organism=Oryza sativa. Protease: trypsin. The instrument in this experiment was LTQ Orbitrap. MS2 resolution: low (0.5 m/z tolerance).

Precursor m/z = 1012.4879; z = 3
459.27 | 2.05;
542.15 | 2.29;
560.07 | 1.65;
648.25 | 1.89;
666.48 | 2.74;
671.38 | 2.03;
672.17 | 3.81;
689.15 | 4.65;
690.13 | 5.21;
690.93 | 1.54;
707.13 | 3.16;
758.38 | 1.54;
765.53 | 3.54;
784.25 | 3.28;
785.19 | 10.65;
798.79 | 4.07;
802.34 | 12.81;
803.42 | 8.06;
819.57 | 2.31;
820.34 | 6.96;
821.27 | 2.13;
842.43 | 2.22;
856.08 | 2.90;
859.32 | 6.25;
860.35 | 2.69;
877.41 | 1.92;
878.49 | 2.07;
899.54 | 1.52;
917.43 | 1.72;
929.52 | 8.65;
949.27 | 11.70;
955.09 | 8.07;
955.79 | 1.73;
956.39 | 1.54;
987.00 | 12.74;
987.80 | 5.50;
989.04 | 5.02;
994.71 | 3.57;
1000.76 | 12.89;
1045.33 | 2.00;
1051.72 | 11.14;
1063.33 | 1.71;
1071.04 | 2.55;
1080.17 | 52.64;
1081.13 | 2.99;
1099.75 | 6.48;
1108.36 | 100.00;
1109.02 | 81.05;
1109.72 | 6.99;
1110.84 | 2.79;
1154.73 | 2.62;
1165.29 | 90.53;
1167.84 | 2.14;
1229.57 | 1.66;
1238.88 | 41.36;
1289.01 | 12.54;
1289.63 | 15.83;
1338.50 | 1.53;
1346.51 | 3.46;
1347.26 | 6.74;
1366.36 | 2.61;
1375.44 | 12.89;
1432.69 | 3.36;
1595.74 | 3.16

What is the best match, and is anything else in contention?
ATNGDTFLGGEDFDNTLLEFLVSEFKR [very high, 99%]

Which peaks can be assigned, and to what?
459.27 b5 | 542.15 b6-H2O | 666.48 y5 | 707.13 b7 | 765.53 y6 | 798.79 y13^2+ | 802.34 b8-H2O | 803.42 b8-H2O M+1 | 820.34 b8 | 821.27 b8 M+1 | 856.08 y14^2+ | 859.32 b9-H2O | 877.41 b9 | 878.49 y7 | 929.52 y15^2+ | 949.27 y25-H2O^3+ | 955.09 y25^3+ | 987.00 y16^2+ | 1051.72 y17^2+ | 1080.17 y18^2+ | 1108.36 y19^2+ | 1154.73 y9 | 1165.29 y20^2+ | 1238.88 y21^2+ | 1289.63 y22^2+ | 1375.44 y24^2+ | 1595.74 y13

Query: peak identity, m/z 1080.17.
For m/z 1080.17, the assignment is y18^2+: the last 18 residues (GEDFDNTLLEFLVSEFKR), charge 2+.

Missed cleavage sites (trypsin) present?
1, after K26.

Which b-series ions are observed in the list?
b5, b7, b8 and b9.

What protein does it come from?
DnaK-type molecular chaperone (Os02g0774300, A0A0P0VQ36), residues 265 to 291 (other genes whose proteins hold it: 2).